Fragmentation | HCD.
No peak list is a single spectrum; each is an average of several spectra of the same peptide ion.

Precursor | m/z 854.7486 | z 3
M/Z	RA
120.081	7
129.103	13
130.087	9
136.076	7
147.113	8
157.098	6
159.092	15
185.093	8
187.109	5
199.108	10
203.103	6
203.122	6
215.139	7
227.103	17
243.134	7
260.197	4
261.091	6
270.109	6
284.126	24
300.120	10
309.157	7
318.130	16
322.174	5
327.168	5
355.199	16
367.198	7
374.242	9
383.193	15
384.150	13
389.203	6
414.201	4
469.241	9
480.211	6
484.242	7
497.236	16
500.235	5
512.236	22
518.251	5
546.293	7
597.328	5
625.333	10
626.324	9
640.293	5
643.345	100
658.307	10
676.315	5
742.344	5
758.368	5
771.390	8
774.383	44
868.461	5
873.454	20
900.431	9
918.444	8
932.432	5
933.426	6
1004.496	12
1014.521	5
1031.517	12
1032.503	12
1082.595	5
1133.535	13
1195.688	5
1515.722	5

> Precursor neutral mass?
2561.224 Da, where the mass equals 3 times (m/z − 1.00728).

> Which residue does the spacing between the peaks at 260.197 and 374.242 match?
Gap of 114.045 observed, consistent with residue mass 114.043 for asparagine (N).

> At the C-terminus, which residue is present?
Lysine, symbol K.

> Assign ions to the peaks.
y1 = 147.113; y2 = 260.197; y3 = 374.242; y5 = 546.293; y6 = 643.345; y6++ = 322.174; y7 = 774.383; y8 = 873.454; y9 = 1004.496; y10 = 1133.535; y14 = 1515.722; y14++ = 758.368; b2 = 203.103; b3 = 318.130; b5 = 518.251; b7 = 676.315; b9 = 918.444; y1-H2O = 129.103; y1-NH3 = 130.087; y6-H2O = 625.333; y6-NH3 = 626.324; b2-H2O = 185.093; b3-H2O = 300.120; b5-H2O = 500.235; b7-H2O = 658.307; b8-H2O = 771.390; b9-H2O = 900.431; int GV = 157.098; int PE-CO = 199.108; int TI = 215.139; int PE = 227.103; int IE = 243.134; int EM = 261.091; int PGD = 270.109; int PEG = 284.126; int PEGV = 383.193; int PGDN = 384.150; int PGDNI = 497.236; int PEGVE = 512.236

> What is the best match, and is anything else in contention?
TTDVTGTIEL[Oxidation]PEGVEMVMPGDNIK
Match probability: 99%

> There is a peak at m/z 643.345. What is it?
The peak at m/z 643.345 is assigned to y6, which represents the last 6 residues (PGDNIK), charge 1+.

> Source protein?
Elongation factor Tu 2 (tufB, P0CE48), residues 335 to 358 (not unique: other genes encoding it, 1).